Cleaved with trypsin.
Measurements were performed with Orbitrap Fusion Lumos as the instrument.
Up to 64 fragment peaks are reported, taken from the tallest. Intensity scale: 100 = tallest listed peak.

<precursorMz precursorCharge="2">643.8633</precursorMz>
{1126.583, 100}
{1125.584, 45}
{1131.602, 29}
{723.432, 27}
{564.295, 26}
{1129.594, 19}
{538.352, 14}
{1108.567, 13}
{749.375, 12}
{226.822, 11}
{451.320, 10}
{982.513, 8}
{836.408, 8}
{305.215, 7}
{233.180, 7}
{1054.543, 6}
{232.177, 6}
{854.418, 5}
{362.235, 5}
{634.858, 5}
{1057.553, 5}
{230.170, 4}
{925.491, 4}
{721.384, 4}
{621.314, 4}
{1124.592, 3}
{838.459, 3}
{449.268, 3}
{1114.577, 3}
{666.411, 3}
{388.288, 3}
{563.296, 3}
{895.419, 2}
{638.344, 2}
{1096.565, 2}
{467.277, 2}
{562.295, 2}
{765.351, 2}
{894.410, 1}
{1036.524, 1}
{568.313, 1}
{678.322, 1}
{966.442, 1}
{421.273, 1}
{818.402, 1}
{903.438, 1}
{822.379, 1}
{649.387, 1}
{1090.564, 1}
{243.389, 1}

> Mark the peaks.
723.432 y4 | 564.295 b3 | 538.352 y2 | 749.375 b5 | 451.320 y1 | 836.408 b6 | 305.215 tag ion | 362.235 b1 | 634.858 precursor-H2O++ | 925.491 y6 | 721.384 a5 | 621.314 b4 | 838.459 y5 | 449.268 b2 | 666.411 y3 | 421.273 a2 | 818.402 b6-H2O | 649.387 y3-NH3

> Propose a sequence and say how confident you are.
[TMTpro]-GSDGQSK[TMTpro] - 0.99

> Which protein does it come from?
FecR protein domain-containing protein (Bd1118, Q6MNW2), residues 177 to 183.